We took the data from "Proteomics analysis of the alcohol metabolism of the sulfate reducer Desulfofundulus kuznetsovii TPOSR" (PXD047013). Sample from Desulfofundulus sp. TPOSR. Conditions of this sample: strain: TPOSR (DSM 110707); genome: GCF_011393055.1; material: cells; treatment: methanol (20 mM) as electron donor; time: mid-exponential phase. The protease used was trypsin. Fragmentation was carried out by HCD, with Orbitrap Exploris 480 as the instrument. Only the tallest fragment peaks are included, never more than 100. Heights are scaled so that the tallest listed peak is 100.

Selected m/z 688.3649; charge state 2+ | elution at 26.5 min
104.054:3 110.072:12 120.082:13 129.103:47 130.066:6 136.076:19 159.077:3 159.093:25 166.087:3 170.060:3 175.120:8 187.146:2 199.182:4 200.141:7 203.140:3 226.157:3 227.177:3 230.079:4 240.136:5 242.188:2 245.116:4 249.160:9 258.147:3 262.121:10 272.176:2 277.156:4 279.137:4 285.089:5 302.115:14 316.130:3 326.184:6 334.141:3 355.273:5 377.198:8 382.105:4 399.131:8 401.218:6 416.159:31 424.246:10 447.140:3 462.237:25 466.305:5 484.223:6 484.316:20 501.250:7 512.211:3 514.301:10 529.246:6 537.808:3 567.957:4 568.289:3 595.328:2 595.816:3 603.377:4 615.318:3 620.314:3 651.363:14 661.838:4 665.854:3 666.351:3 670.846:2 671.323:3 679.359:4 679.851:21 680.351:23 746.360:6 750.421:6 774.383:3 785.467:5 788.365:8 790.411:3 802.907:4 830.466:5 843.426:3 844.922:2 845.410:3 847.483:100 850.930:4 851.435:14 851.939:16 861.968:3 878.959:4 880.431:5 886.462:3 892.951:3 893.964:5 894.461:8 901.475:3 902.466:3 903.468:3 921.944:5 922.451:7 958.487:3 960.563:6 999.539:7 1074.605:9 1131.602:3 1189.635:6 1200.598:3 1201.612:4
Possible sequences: {"WDNLPVHLRPE": "99%"}
Modifications: none
Error: +7.9 ppm
Intensity explained: 46%
Bonds covered: 9 of 10
Protein match: 3-isopropylmalate dehydrogenase (leuB, A0A1M6E4N2)
Protein positions: 79-89
Neutral mass: 1374.715 Da
Termini: one end was not made by the enzyme
Stretches of unproven order: P10-E11
Peak annotations:
847.483,y7
416.159,b3
159.093,immonium W
680.351,parent-NH3^2 isotope
679.851,parent-NH3^2
651.363,y5
302.115,b2
110.072,immonium H
424.246,y7^2
514.301,y4
1074.605,y9
399.131,b3-NH3
501.250,a4
960.563,y8
1189.635,y10
750.421,y6
401.218,y3
529.246,b4
326.184,y5^2
830.466,y7-NH3
603.377,internal PVHLR
679.359,parent-H2O^2
230.079,internal DN
245.116,y2
1131.602,b9
845.410,b7-NH3
537.808,y9^2
958.487,b8-NH3
512.211,b4-NH3
595.328,y10^2